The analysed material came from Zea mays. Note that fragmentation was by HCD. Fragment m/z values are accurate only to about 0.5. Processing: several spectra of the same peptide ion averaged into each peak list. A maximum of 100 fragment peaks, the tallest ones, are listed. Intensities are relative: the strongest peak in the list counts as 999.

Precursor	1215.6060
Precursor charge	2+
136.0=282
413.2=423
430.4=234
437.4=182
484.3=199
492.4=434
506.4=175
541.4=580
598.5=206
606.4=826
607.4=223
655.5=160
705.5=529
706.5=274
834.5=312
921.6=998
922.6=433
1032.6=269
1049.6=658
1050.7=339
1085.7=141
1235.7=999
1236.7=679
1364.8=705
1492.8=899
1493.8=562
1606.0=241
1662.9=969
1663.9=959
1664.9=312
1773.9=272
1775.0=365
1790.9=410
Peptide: LNPESVQGLQEWQSEVNFLGR, 0.99
Chemical formula: C107H164N30O35 | Bond coverage: 13 of 20
Fragment assignments:
y4: 492.4
y5: 606.4
y6: 705.5
y7: 834.5
y8: 921.6
y9: 1049.6
y10: 1235.7
y11: 1364.8
y12: 1492.8
y13: 1606.0
y14: 1662.9
y15: 1790.9
b5: 541.4
y9-17: 1032.6
y15-17: 1773.9
b4-17: 437.4
y5 iso1: 607.4
y6 iso1: 706.5
y8 iso1: 922.6
y9 iso1: 1050.7
y10 iso1: 1236.7
y12 iso1: 1493.8
y14 iso1: 1663.9
y15-17 iso1: 1775.0